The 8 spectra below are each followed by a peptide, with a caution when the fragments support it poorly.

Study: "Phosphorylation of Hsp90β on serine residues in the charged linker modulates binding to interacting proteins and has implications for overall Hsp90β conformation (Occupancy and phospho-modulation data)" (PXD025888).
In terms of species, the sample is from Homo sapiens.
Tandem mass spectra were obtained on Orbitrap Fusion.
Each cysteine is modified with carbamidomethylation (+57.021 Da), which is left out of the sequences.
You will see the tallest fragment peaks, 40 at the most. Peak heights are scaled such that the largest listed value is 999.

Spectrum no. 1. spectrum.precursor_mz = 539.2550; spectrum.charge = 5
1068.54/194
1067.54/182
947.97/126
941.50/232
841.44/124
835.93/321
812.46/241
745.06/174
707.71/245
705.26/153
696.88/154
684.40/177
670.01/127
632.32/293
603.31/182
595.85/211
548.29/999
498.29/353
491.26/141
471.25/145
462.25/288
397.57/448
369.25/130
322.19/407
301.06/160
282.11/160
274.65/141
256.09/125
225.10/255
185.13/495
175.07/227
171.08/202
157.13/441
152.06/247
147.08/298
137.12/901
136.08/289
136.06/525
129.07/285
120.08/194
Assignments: 136.08 immonium Y, 147.08 a2, 175.07 b2, 185.13 y1, 225.10 SH internal, 274.65 y4++, 322.19 y2, 397.57 y9+++, 462.25 y7-H2O++, 471.25 y7++, 548.29 y4, 595.85 y9++, 603.31 y14+++, 632.32 y15+++, 670.01 y16+++, 684.40 y5, 696.88 y11++, 707.71 y17+++, 812.46 y6, 835.93 y13++, 941.50 y7, 947.97 y15++
Proposed sequence: SSS(ph)TELLSHYDSDIK(+8)EQK(+8)PEHR(+10) (0.50) / SSST(ph)ELLSHYDSDIK(+8)EQK(+8)PEHR(+10) (0.20) / SSSTELLS(ph)HYDSDIK(+8)EQK(+8)PEHR(+10) (0.10) / SS(ph)STELLSHYDSDIK(+8)EQK(+8)PEHR(+10) (0.10)
The site of the modification is ambiguous.

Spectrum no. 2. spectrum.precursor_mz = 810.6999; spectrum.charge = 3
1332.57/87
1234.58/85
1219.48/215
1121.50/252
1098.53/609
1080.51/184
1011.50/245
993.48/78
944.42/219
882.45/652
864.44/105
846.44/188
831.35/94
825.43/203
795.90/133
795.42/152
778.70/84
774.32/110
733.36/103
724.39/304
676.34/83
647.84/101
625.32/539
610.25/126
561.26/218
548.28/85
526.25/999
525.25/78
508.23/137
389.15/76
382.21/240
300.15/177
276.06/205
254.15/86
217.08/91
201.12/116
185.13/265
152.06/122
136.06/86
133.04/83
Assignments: 133.04 immonium C(cam), 185.13 y1, 201.12 IS internal, 217.08 SE internal, 254.15 b2, 276.06 CD internal, 300.15 y2, 382.21 b3, 389.15 LCD internal, 526.25 y4, 548.28 b5-H3PO4, 561.26 b11-H3PO4++, 610.25 b11++, 625.32 y5, 676.34 b7-H3PO4, 724.39 y6, 733.36 b8-H3PO4, 774.32 b7, 825.43 y7, 846.44 b9-H3PO4, 882.45 y8, 944.42 b9, 993.48 y9-H2O, 1011.50 y9, 1080.51 y10-H2O, 1098.53 y10, 1121.50 b11-H3PO4, 1219.48 b11, 1234.58 b12-H3PO4, 1332.57 b12
Proposed sequence: SR(+10)QPS(ph)GAGLCDISEGTVVPEDR(+10) (0.98)

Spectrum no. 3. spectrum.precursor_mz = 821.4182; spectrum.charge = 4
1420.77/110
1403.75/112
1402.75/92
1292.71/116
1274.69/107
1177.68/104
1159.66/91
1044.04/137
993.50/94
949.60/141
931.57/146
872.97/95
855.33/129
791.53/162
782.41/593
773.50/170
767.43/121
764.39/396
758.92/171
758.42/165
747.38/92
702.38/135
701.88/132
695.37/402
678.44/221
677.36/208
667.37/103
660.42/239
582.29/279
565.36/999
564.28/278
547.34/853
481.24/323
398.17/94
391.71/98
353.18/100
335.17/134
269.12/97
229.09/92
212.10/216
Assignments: no assignments
Proposed sequence: no reliable match

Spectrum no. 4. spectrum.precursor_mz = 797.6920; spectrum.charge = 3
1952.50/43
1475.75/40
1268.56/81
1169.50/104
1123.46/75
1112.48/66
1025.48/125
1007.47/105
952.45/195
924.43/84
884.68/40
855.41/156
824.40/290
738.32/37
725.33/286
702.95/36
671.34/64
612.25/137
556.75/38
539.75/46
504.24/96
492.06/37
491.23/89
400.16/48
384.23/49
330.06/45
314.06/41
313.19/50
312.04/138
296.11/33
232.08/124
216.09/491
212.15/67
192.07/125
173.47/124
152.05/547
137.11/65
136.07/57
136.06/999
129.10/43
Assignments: 137.11 y1-H2O, 212.15 y2, 313.19 y3, 384.23 y4, 556.75 b9++, 612.25 b5, 671.34 y7, 725.33 b6, 824.40 b7, 855.41 y9, 924.43 y10-H3PO4, 952.45 b8, 1025.48 y11-H3PO4, 1112.48 b9, 1123.46 y11, 1169.50 b10, 1268.56 b11
Proposed sequence: R(+10)QDSDLVQCGVTS(ph)PSSAEATGK(+8) (0.98)

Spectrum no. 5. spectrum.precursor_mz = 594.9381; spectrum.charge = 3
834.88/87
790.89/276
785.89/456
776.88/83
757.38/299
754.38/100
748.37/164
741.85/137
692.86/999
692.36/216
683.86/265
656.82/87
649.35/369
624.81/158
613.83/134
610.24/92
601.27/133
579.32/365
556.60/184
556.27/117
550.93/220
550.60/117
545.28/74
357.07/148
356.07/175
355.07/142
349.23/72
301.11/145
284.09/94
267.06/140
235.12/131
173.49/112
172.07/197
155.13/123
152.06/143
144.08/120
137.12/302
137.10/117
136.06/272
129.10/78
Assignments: 137.12 y1-H2O, 144.08 a2, 155.13 y1, 172.07 b2, 284.09 b3-NH3, 301.11 b3, 579.32 y9++, 613.83 y10-H3PO4++, 649.35 y11-H3PO4++, 692.86 y12-H3PO4++, 741.85 y12++, 757.38 y13-H3PO4++, 785.89 y14-H3PO4++, 834.88 y14++
Proposed sequence: NGESAS(ph)PER(+10)DR(+10)ESLK(+8) (0.99)

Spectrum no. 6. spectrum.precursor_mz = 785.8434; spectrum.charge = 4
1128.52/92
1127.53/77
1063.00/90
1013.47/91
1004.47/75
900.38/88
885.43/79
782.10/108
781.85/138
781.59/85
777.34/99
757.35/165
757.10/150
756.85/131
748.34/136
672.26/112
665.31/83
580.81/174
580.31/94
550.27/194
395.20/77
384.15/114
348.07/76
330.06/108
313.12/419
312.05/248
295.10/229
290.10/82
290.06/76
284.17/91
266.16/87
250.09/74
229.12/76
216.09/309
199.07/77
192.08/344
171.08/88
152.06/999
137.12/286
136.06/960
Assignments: no assignments
Proposed sequence: none found

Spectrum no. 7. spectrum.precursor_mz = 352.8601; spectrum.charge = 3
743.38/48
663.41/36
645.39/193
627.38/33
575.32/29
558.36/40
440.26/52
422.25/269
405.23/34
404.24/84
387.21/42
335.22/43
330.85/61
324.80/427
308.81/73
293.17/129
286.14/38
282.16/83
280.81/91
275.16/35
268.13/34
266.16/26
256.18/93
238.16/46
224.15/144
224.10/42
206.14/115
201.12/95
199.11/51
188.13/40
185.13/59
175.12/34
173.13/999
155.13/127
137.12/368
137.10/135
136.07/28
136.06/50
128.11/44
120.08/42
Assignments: 120.08 y2-NH3++, 137.12 y1-H2O, 155.13 y1, 173.13 a2, 199.11 PT internal, 201.12 b2, 206.14 SK(+8)-H2O internal, 224.15 SK(+8) internal, 238.16 y2-H2O, 256.18 y2, 335.22 y3-H2O, 422.25 y4-H3PO4, 558.36 y5-H3PO4, 645.39 y6-H3PO4, 743.38 y6
Proposed sequence: ISLSK(+8)S(ph)PTK(+8) (0.50) / ISLS(ph)K(+8)SPTK(+8) (0.45)
The site of the modification is ambiguous.

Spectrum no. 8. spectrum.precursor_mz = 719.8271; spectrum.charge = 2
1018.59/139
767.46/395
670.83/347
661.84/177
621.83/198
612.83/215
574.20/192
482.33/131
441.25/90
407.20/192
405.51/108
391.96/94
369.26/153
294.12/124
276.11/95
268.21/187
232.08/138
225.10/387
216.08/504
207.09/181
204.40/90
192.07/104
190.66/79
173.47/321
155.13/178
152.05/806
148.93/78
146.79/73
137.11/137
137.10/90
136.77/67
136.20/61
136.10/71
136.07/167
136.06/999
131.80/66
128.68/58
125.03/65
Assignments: 137.11 y1-H2O, 155.13 y1, 207.09 b2-H2O, 225.10 b2, 268.21 y2, 294.12 b3-H3PO4, 369.26 y3, 407.20 b4-H3PO4, 482.33 y4, 574.20 b5-H3PO4, 670.83 prec-H3PO4++, 767.46 y7
Proposed sequence: HSS(ph)IS(ph)PSTLTLK(+8) (0.90) / HS(ph)SIS(ph)PSTLTLK(+8) (0.10)
The site of the modification is ambiguous.